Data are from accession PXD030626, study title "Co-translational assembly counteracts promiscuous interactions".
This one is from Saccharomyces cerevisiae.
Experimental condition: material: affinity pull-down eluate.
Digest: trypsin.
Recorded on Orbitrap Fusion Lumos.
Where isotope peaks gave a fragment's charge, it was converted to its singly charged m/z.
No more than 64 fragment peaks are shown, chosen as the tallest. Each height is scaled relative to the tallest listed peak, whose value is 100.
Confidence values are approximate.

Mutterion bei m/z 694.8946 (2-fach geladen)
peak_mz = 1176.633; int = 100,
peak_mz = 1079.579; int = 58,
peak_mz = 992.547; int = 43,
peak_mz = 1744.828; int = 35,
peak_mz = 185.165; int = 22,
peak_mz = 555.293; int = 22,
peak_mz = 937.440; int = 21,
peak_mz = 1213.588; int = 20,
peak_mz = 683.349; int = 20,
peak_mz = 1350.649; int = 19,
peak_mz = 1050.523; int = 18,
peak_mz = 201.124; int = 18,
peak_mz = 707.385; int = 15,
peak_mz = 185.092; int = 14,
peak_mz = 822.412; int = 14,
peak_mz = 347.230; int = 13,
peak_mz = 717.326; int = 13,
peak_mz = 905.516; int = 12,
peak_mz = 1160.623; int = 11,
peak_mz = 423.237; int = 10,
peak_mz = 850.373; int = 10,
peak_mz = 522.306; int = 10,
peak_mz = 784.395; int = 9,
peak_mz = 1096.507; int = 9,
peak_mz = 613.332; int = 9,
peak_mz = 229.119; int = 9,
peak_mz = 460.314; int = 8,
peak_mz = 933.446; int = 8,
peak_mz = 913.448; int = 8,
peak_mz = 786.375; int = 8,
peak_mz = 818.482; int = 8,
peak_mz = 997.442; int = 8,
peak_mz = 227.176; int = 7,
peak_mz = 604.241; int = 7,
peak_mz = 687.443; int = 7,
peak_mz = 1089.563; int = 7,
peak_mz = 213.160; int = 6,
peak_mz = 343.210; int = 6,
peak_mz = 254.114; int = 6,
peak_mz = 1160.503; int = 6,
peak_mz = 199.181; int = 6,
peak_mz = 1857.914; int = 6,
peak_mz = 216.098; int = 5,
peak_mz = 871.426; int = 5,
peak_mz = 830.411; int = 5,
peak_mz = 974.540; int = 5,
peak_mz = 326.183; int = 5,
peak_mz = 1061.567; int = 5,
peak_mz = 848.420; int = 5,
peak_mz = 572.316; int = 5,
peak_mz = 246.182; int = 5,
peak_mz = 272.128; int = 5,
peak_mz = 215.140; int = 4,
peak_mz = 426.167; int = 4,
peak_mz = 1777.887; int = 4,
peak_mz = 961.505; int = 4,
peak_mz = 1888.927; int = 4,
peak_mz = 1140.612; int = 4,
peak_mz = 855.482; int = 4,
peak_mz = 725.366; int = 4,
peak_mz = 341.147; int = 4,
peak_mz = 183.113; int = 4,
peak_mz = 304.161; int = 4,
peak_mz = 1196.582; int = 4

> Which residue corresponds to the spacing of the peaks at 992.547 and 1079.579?
The difference is 87.032, which corresponds to serine (S), residue mass 87.032.

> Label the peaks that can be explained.
185.165 = a2, 213.160 = b2, 246.182 = y2, 347.230 = y3, 460.314 = y4, 604.241 = int(PSSSMN), 687.443 = y6, 818.482 = y7, 905.516 = y8, 974.540 = y9-H2O, 992.547 = y9, 1061.567 = y10-H2O, 1079.579 = y10, 1176.633 = y11

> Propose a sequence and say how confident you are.
1) LVPSSSMNIITVK (0.99)

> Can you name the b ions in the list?
b2.

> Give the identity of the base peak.
The signal at m/z 1176.633 is annotated y11: the last 11 residues (PSSSMNIITVK), charge 1+.

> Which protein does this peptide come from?
Factor-induced gene 1 protein (FIG1, P38224), residues 224 to 236.